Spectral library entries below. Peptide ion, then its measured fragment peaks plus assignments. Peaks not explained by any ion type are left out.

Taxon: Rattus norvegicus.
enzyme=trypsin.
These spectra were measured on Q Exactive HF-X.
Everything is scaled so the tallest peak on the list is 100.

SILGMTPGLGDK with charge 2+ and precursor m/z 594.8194
	{201.120, 56} "b2"
	{262.140, 2} "y2"
	{293.660, 2} "y6²⁺"
	{296.200, 2} "b3-H2O"
	{314.210, 4} "b3"
	{319.160, 13} "y3"
	{325.190, 3} "internal PGLG"
	{371.230, 4} "b4"
	{403.200, 3} "internal LGMT"
	{429.220, 2} "y9-H2O²⁺"
	{432.250, 7} "y4"
	{485.760, 2} "y10-H2O²⁺"
	{489.270, 10} "y5"
	{568.310, 11} "y6-H2O"
	{586.320, 100} "y6"
	{669.360, 5} "y7-H2O"
	{687.370, 29} "y7"
	{800.400, 2} "y8-H2O"
	{818.410, 12} "y8"
	{857.420, 7} "y9-H2O"
	{875.430, 51} "y9"
	{970.510, 5} "y10-H2O"
	{988.510, 35} "y10"
Conf.: almost certain, 99%

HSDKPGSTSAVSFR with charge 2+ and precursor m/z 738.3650
	{207.090, 2} "b2-H2O"
	{225.100, 46} "b2"
	{244.130, 3} "internal DK"
	{313.150, 3} "internal SDK-H2O"
	{322.110, 9} "b3-H2O"
	{331.160, 3} "internal SDK"
	{340.120, 23} "b3"
	{392.190, 3} "y3-NH3"
	{409.220, 4} "y3"
	{450.210, 12} "b4-H2O"
	{468.220, 19} "b4"
	{504.760, 5} "y10²⁺"
	{568.800, 7} "y11²⁺"
	{626.320, 2} "y12²⁺"
	{666.360, 3} "y6"
	{669.830, 6} "y13²⁺"
	{729.360, 24} "p-H2O²⁺"
	{767.410, 4} "y7"
	{854.440, 3} "y8"
	{911.460, 9} "y9"
	{990.490, 2} "y10-H2O"
	{991.490, 3} "y10-NH3"
	{1008.510, 100} "y10"
	{1136.600, 17} "y11"
	{1251.630, 14} "y12"
	{1338.660, 10} "y13"
Conf.: almost certain, 99%

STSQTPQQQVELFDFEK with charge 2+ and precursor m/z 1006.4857
	{216.100, 38} "internal SQ"
	{226.120, 32} "internal PQ"
	{258.110, 14} "b3-H2O"
	{258.140, 11} "y2-H2O"
	{276.160, 13} "y2"
	{354.180, 29} "internal PQQ"
	{386.170, 15} "b4-H2O"
	{404.180, 11} "b4"
	{423.220, 30} "y3"
	{487.210, 21} "b5-H2O"
	{505.230, 30} "b5"
	{538.250, 35} "y4"
	{581.300, 22} "internal PQQQV"
	{685.320, 33} "y5"
	{710.350, 16} "internal PQQQVE"
	{745.860, 12} "y12-NH3²⁺"
	{754.370, 30} "y12²⁺"
	{798.400, 30} "y6"
	{927.450, 37} "y7"
	{1026.510, 26} "y8"
	{1137.550, 11} "y9-NH3"
	{1154.580, 16} "y9"
	{1265.610, 12} "y10-NH3"
	{1282.630, 16} "y10"
	{1507.740, 100} "y12"
	{1608.790, 12} "y13"
	{1609.800, 13} "y13+i"
Conf.: almost certain, 99%

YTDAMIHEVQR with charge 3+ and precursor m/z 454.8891
	{237.120, 21} "a2"
	{288.120, 41} "internal TDA"
	{303.180, 10} "y2"
	{318.110, 16} "internal DAM"
	{334.680, 64} "y5²⁺"
	{391.220, 14} "y6²⁺"
	{402.250, 36} "y3"
	{419.160, 9} "internal TDAM"
	{456.740, 9} "y7²⁺"
	{531.290, 52} "y4"
	{549.770, 16} "y9²⁺"
	{668.350, 100} "y5"
	{781.430, 37} "y6"
	{912.470, 11} "y7"
Conf.: almost certain, 99%